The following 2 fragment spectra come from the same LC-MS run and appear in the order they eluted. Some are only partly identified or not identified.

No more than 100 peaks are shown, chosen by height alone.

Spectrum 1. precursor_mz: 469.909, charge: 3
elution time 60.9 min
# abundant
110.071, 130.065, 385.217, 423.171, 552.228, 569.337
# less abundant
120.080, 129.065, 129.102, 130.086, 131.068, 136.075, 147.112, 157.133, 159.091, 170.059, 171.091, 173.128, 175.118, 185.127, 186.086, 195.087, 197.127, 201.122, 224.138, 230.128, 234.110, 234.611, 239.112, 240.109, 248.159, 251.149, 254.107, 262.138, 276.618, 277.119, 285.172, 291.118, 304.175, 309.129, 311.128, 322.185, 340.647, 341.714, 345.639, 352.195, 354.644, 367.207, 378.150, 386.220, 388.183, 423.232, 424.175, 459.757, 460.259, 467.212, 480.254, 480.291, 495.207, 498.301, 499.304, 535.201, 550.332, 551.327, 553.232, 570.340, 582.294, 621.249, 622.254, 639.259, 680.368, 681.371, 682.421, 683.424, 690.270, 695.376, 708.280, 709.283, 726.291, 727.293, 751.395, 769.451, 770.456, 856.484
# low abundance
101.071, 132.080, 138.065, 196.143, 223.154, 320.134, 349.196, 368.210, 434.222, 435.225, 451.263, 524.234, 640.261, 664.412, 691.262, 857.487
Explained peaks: nothing assigned
Top candidate: unassigned
Measured neutral mass: 1406.705 Da

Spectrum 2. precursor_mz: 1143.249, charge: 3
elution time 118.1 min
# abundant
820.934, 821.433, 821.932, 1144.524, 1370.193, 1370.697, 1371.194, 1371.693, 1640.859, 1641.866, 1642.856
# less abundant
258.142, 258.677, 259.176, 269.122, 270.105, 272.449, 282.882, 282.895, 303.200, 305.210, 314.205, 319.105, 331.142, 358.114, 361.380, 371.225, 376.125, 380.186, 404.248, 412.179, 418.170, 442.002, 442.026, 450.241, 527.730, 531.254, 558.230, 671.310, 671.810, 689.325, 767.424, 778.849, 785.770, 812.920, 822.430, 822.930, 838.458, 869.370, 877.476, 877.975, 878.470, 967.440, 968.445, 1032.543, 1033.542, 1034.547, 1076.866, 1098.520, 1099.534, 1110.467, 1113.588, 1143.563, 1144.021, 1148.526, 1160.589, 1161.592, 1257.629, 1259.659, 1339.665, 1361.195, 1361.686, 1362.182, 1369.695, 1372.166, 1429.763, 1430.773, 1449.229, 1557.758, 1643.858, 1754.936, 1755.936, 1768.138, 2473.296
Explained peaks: nothing assigned
Top candidate: not identified
Measured neutral mass: 3426.725 Da

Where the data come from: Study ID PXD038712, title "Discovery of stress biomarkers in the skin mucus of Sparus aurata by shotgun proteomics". Organism: Sparus aurata. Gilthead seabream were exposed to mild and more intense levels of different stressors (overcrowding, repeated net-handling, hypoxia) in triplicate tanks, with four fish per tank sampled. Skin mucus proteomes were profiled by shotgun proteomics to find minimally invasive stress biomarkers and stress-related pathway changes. Conditions of this sample: material: skin mucus; treatment: hypoxia. The digestion used trypsin. The spectra were recorded on Q Exactive.